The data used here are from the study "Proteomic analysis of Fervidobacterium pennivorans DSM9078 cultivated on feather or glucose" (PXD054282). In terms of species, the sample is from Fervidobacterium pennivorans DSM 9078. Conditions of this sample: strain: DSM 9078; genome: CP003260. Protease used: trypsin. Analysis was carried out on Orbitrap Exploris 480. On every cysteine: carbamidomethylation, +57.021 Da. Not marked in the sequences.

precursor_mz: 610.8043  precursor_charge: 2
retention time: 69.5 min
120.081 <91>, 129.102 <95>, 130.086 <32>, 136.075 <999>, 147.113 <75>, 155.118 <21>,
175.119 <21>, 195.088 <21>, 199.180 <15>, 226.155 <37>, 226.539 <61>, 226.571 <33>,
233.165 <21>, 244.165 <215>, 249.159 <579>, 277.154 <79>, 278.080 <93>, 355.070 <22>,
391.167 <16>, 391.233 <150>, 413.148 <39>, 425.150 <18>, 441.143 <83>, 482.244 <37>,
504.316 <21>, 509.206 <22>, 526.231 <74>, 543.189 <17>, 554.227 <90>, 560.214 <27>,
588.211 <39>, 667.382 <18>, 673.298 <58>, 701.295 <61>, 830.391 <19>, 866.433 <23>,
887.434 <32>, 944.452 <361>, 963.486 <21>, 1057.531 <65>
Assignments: {"y1 +K": 147.11, "y2 +P": 244.17, "y3 +F": 391.23, "y4 +I": 504.32, "y5 +Y": 667.38, "y7 +GM[Dioxidation]": 887.43, "y8 +G": 944.45, "y9 +L": 1057.53, "b2 +YL": 277.15, "b5 +GGM[Dioxidation]": 554.23, "y1-H2O": 129.10, "y1-NH3": 130.09, "y2-H2O": 226.16, "a2": 249.16, "a5": 526.23, "internal GGM[Dioxidation]": 278.08, "internal LGGM[Dioxidation]": 391.17, "internal GGM[Dioxidation]Y": 441.14, "F immonium": 120.08, "Y immonium": 136.08}
Possible identities:
1) YLGGM[Dioxidation]YIFPK (0.90)
PTMs: dioxidation on M5; Mass error: -0.6 ppm; Cleavages seen: 8 of 9; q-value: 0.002; Neutral mass: 1219.594 Da